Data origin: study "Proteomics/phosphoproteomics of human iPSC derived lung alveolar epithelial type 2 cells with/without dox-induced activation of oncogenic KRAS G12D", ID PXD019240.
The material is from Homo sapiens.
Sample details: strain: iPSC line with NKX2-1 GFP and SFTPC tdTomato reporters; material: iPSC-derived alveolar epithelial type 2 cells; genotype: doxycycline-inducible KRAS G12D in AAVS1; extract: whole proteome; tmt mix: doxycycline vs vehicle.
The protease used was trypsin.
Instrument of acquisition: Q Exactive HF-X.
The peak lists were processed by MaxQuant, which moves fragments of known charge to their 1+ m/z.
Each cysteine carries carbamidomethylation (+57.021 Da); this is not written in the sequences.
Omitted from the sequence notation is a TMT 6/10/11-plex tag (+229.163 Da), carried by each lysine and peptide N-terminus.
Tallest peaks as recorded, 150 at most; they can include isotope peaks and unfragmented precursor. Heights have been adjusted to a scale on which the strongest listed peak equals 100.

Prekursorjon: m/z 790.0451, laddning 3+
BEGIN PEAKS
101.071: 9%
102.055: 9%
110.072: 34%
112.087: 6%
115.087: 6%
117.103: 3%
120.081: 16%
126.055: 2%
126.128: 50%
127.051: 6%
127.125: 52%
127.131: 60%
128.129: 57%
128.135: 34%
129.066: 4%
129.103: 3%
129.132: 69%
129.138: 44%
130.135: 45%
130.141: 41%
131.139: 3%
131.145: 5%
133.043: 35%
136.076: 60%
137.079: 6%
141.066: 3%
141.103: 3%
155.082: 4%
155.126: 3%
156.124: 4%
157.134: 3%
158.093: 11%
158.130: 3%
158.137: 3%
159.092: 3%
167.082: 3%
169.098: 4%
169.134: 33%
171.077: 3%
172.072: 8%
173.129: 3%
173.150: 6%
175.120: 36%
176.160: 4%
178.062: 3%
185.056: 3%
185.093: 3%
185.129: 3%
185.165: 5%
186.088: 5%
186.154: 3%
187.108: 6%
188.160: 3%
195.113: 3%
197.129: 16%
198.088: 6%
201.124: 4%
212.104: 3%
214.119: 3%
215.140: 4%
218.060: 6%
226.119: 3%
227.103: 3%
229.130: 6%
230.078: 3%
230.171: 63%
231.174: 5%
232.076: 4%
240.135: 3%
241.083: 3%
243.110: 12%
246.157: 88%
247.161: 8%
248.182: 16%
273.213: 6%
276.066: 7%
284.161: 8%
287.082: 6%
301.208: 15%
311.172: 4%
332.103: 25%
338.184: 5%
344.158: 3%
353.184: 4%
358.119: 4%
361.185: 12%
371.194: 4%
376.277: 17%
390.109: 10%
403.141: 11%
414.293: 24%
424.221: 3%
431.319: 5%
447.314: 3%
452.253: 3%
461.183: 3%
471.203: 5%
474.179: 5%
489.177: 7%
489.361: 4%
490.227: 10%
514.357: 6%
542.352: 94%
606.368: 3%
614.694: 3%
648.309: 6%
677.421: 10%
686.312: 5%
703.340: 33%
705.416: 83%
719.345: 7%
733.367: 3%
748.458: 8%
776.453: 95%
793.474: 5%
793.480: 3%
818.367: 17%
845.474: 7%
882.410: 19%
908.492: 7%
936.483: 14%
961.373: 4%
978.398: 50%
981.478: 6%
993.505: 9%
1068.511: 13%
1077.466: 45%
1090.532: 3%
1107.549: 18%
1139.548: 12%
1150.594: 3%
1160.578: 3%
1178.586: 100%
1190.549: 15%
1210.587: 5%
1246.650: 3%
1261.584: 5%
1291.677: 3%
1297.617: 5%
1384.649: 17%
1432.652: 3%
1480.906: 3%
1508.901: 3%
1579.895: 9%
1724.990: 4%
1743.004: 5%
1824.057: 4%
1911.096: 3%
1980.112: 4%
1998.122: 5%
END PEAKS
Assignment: ALQYACGNALVCDNVEDAR
Estimated probability: 0.99
Molecular formula: C95[13C]4H159N28[15N]O34S2 | Theoretical neutral mass: 2367.1150 Da | Precursor error: -0.7 ppm | Matched intensity: 77% | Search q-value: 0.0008 | Protein: Structural maintenance of chromosomes protein 1A (SMC1A, Q14683) | Species: Homo sapiens | Observed mass: 2367.113 Da
Explained peaks:
ion	m/z
imm. Q	101.071
imm. E	102.055
imm. R-NH3	112.087
reporter ion	126.128
reporter ion	127.125
reporter ion	127.131
reporter ion	128.129
reporter ion	128.135
reporter ion	129.132
reporter ion	129.138
reporter ion	130.135
reporter ion	130.141
reporter ion	131.139
reporter ion	131.145
imm. C(cam)	133.043
imm. Y	136.076
imm. Y M+1	137.079
internal AL-CO	157.134
y1-NH3	158.093
internal GN	172.072
y1	175.120
internal AL	185.129
internal NA	186.088
internal NV	214.119
internal CG	218.060
y2-NH3	229.130
internal DN	230.078
tag ion	230.171
tag ion M+1	231.174
internal AC	232.076
internal GNA	243.110
y2	246.157
y2 M+1	247.161
a1	273.213
internal CD	276.066
b1	301.208
internal CGN	332.103
y3-NH3	344.158
y3	361.185
internal CDN	390.109
internal ACGN	403.141
b2	414.293
internal VCDN	489.177
y4	490.227
a3	514.357
b3	542.352
a4	677.421
y6-NH3	686.312
y6	703.340
b4	705.416
a5	748.458
b5	776.453
y7	818.367
a6	908.492
b6	936.483
y8-NH3	961.373
y8	978.398
b7	993.505
y9	1077.466
b8-NH3	1090.532
b8	1107.549
a9	1150.594
b9-H2O	1160.578
b9	1178.586
y10	1190.549
y11	1261.584
b10	1291.677
y13	1432.652